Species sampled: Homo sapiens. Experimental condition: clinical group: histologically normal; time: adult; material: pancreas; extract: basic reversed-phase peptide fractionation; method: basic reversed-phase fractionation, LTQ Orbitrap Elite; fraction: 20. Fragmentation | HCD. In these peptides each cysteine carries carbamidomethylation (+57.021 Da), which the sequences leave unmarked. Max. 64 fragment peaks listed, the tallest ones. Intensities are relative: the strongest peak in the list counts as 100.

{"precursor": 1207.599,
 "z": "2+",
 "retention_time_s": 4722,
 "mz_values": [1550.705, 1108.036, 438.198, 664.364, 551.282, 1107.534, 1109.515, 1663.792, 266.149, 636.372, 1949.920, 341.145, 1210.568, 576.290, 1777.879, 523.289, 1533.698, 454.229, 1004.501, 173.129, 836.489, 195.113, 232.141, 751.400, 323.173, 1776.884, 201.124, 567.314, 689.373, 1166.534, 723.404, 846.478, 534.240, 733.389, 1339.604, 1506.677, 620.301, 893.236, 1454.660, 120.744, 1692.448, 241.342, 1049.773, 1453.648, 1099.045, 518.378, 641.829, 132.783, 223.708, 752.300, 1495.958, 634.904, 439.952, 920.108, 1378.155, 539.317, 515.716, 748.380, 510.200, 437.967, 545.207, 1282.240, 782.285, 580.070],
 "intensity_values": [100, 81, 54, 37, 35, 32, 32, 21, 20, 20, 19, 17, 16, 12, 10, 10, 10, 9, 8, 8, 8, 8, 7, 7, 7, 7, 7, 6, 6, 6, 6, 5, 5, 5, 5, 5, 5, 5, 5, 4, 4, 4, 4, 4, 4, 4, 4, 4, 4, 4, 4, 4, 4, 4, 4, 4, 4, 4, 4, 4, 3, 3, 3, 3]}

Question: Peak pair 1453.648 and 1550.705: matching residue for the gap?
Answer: gap=97.057; residue=proline (P); residue mass=97.053

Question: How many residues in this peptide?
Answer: Length: 22 residues.

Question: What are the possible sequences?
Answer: SLPPAGDILPNETPCYITGWGR [high, 99%]

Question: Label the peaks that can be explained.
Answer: 173.129 = a_2+, 201.124 = b_2+, 232.141 = y_2+, 266.149 = int. PPA, 323.173 = int. PPAG, 341.145 = int. PNE, 438.198 = int. PPAGD, 454.229 = int. LPNE, 523.289 = b_6+, 534.240 = int. PCYI, 551.282 = int. PPAGDI, 567.314 = int. PAGDIL, 576.290 = y_5+, 620.301 = b_7-H2O+, 689.373 = y_6+, 723.404 = a_8+, 733.389 = b_8-H2O+, 751.400 = b_8+, 846.478 = b_9-H2O+, 1107.534 = y_20++, 1108.036 = y_20++ M+1, 1109.515 = y_9+, 1210.568 = y_10+, 1339.604 = y_11+, 1453.648 = y_12+, 1454.660 = y_12+ M+1, 1550.705 = y_13+, 1663.792 = y_14+, 1776.884 = y_15+, 1777.879 = y_15+ M+1

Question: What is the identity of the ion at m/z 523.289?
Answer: The peak at m/z 523.289 is the ion b_6+, which here means the first 6 residues (SLPPAG), charge 1+.

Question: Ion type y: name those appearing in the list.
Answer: y2, y5, y6, y9, y10, y11, y12, y13, y14, y15 and y20.

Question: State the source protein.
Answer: Chymotrypsin-like elastase family member 3B (CELA3B, P08861), residues 143 to 164.

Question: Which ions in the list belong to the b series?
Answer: b2, b6 and b8.